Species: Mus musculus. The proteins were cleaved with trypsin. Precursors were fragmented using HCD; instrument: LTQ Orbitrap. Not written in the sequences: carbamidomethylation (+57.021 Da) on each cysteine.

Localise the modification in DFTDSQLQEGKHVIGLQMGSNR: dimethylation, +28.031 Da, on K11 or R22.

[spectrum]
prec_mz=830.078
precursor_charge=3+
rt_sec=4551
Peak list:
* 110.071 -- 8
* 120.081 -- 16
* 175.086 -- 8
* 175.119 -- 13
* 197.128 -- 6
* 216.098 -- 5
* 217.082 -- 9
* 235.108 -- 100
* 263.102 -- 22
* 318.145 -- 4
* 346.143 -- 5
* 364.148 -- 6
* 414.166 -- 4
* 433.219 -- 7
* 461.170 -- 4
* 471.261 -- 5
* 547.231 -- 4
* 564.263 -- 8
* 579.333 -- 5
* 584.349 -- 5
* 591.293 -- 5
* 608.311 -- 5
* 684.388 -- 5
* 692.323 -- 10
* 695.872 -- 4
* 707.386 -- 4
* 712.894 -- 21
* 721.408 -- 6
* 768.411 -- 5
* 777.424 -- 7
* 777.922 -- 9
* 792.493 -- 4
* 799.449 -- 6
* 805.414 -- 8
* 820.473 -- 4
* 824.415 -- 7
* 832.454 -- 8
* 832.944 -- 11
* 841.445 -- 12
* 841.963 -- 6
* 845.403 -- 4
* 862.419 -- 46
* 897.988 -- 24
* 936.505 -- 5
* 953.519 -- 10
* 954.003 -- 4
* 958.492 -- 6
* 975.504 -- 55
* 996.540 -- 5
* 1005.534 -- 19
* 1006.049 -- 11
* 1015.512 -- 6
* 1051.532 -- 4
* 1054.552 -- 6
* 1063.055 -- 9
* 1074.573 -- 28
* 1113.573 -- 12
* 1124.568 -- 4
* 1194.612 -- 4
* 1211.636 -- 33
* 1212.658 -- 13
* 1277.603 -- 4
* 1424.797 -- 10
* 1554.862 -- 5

Placement on K11 fits y8+ at 862.419, y9+ at 975.504 and y11+ at 1211.636; placement on R22 does not. Site assignment: K11 (DFTDSQLQEGK(me2)HVIGLQMGSNR).

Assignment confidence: high, 90%
Assignments:
  110.071 immonium H
  120.081 immonium F
  175.119 y1+
  216.098 int. SQ
  217.082 int. TD
  235.108 a2+
  263.102 b2+
  346.143 b3-H2O+
  364.148 b3+
  433.219 y4+
  461.170 b4-H2O+
  547.231 y5-NH3+
  564.263 y5+
  684.388 y12++
  692.323 y6+
  712.894 y13++
  768.411 y14-H2O++
  777.424 y14++
  777.922 y14++ 13C
  805.414 y7+
  824.415 prec-NH3+++
  832.454 y15-H2O++
  832.944 y15-NH3++
  841.445 y15++
  845.403 y8-NH3+
  862.419 y8+
  897.988 y16++
  953.519 y17-NH3++
  954.003 b17-H2O++
  958.492 y9-NH3+
  975.504 y9+
  996.540 y18-H2O++
  1005.534 y18++
  1054.552 y19-NH3++
  1063.055 y19++
  1074.573 y10+
  1113.573 y20++
  1194.612 y11-NH3+
  1211.636 y11+
  1277.603 b11+
  1424.797 y13+